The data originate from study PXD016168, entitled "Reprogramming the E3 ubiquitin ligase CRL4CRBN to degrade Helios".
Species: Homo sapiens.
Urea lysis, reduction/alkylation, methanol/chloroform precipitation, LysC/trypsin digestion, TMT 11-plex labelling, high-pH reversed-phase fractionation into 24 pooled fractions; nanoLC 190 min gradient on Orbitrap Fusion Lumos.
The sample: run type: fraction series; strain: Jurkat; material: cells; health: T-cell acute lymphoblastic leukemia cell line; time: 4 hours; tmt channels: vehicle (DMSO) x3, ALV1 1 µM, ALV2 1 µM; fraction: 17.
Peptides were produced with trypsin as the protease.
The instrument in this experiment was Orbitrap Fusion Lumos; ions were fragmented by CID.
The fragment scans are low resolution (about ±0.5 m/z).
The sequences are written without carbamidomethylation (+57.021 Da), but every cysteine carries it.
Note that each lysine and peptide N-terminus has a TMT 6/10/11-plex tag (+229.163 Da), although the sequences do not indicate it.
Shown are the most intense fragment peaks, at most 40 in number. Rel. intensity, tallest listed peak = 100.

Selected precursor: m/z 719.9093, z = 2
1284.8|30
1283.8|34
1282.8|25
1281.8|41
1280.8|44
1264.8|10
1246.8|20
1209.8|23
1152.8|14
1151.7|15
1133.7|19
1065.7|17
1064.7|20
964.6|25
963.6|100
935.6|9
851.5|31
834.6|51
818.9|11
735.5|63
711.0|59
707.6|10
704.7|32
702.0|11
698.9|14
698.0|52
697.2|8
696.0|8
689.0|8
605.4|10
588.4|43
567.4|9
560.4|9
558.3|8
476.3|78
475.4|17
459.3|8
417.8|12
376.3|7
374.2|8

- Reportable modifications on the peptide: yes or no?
  No, none.

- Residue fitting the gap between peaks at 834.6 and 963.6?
  Subtraction gives 129.0, which matches the residue mass of glutamate (E) (129.0).

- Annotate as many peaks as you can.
  374.2 b2; 459.3 y4-NH3; 475.4 b3; 476.3 y4; 560.4 a4; 588.4 b4; 605.4 y5; 711.0 p-H2O^2; 735.5 b5; 834.6 b6; 851.5 y7; 935.6 a7; 963.6 b7; 964.6 y8; 1064.7 b8; 1133.7 b9-H2O; 1151.7 b9; 1152.8 y10; 1246.8 b10-H2O; 1264.8 b10

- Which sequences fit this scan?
  GSTLFVETSLR [confident]

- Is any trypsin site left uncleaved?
  Count: 0.